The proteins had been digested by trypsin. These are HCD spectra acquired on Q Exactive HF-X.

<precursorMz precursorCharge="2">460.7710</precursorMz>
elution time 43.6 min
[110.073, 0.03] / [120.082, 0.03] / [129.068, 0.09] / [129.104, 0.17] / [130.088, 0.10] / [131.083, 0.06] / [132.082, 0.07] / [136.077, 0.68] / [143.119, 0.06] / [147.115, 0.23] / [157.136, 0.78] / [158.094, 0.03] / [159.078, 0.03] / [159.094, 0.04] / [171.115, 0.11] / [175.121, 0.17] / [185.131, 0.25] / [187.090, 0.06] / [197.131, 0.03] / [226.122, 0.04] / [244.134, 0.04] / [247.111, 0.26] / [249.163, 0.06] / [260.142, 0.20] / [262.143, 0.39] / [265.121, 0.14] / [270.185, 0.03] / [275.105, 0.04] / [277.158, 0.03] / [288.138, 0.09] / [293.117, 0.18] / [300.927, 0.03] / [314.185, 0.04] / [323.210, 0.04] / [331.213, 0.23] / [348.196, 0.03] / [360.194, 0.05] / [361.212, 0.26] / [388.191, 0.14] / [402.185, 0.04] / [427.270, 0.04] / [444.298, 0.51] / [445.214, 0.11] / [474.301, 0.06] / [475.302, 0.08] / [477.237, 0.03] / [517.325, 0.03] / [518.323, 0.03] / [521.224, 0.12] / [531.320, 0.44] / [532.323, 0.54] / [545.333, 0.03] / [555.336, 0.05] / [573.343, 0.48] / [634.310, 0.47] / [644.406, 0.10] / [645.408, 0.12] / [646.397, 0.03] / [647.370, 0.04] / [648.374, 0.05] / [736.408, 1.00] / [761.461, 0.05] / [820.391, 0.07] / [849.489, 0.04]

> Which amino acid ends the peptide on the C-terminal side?
The residue is arginine (R).

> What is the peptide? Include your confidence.
ALYEIGVR
Confidence: 99%

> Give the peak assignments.
736.408 y6+ | 157.136 a2+ | 136.077 imm Y | 444.298 y4+ | 573.343 y5+ | 185.131 b2+ | 331.213 y3+ | 293.117 int(YE) | 175.121 y1+ | 265.121 int(YE-CO) | 171.115 int(IG) | 143.119 int(IG-CO) | 249.163 int(LY-CO) | 555.336 y5-H2O+ | 360.194 y6-NH3++ | 427.270 y4-NH3+ | 314.185 y3-NH3+ | 275.105 int(YE-H2O) | 849.489 y7+ | 158.094 y1-NH3+ | 270.185 int(IGV) | 277.158 int(LY) | 348.196 b3+ | 477.237 b4+